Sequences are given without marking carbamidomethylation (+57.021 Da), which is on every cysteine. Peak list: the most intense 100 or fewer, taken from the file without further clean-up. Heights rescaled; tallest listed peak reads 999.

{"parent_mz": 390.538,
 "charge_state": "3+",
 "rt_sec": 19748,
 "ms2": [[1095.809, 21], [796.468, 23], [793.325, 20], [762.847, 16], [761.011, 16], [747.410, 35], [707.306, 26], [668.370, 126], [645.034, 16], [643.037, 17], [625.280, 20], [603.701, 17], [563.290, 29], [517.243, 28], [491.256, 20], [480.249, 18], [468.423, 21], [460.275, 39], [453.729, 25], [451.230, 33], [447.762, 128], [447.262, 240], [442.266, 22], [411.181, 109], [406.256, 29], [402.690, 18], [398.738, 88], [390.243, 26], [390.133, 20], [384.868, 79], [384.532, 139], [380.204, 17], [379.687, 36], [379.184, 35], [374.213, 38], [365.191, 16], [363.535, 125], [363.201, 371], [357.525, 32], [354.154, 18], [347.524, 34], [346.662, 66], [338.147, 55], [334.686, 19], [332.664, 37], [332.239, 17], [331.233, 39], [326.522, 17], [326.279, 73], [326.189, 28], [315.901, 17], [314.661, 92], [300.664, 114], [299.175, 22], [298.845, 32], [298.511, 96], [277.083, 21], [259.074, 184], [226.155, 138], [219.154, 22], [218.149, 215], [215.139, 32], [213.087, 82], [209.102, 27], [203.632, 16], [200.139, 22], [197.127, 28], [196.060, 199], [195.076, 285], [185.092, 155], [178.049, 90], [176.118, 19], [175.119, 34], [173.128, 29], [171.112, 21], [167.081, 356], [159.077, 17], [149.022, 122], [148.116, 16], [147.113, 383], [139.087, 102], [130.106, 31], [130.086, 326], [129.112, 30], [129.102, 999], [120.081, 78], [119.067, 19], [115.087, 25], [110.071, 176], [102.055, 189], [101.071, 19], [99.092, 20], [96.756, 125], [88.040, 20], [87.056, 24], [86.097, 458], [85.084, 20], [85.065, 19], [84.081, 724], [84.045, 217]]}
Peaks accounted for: y1 at 147.113, y2 at 218.149, y3 at 331.233, y4 at 460.275, y5++ at 299.175, y6 at 668.370, y6++ at 334.686, y7 at 796.468, y7++ at 398.738, y8++ at 447.262, y8+++ at 298.511, y9+++ at 347.524, b2 at 277.083, y1-H2O at 129.102, y1-NH3 at 130.086, y2-H2O at 200.139, y4-H2O at 442.266, b2-CH4SO at 213.087, b2-H2O at 259.074, b6-H2O++ at 346.662, b7-H2O++ at 411.181, a1 at 102.055, precursor-H2O+++ at 384.532, AHE internal at 338.147, AHEI internal at 451.230, PKAHE internal at 563.290, imm E-H2O at 84.045, imm K-NH3 at 84.081, imm L/I at 86.097, imm H at 110.071, imm K-NH3 isotope at 85.084, y1-H2O isotope at 130.106, y1 isotope at 148.116, y2 isotope at 219.154, y8+++ isotope at 298.845, y3 isotope at 332.239, precursor-H2O+++ isotope at 384.868, y8++ isotope at 447.762
Assignment: EM[Oxidation]PKAHEIAK, 99%
Cleavages seen: 9 of 9
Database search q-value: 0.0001
Source protein: HMG box domain-containing protein (TRIADDRAFT_56397, B3RY09)
Neutral mass: 1168.592 Da
Order not fixed by the main ion series: none

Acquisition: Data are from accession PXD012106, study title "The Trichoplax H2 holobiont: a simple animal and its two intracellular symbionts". Sampled organism(s): Trichoplax sp. H2. The sample: material: whole animals. Protease used: trypsin. Acquisition: HCD on Q Exactive.